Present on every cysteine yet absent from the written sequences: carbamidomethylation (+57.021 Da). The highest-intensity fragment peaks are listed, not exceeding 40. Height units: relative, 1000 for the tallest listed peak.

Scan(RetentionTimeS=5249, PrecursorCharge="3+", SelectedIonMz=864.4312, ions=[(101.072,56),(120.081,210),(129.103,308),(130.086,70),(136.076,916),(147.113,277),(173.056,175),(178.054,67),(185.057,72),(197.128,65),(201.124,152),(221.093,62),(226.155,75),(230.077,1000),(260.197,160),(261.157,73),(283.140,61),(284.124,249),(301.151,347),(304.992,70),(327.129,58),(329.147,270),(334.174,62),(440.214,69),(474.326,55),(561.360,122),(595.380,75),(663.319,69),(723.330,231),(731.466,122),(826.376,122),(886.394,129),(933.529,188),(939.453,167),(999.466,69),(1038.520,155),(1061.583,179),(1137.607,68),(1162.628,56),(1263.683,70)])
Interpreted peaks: 147.113 is y1+, 260.197 is y2+, 474.326 is y4+, 561.360 is y5+, 731.466 is y7+, 933.529 is y9+, 1061.583 is y11+, 1162.628 is y12+, 1263.683 is y13+, 173.056 is b2+, 230.077 is b3+, 329.147 is b4+, 129.103 is y1-H2O+, 130.086 is y1-NH3+, 301.151 is a4+, 197.128 is internal VP, 201.124 is internal IS, 284.124 is internal PAD, 136.076 is immonium Y
Potential peptides: {"DGGVPADPDN[Deamidated]IYLTTGASDGISTILK": "medium", "DGGVPADPDNIYLTTGASDGISTILK isolated at M+1": "very low"}
Deamidation and a 13C precursor both add about 1 Da.
Measured neutral mass: 2590.272 Da

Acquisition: Organism of origin: Homo sapiens. Sample conditions: material: colon tissue; method: LC-MS/MS, Q Exactive HF. The protease used was trypsin. Ion dissociation was performed by HCD.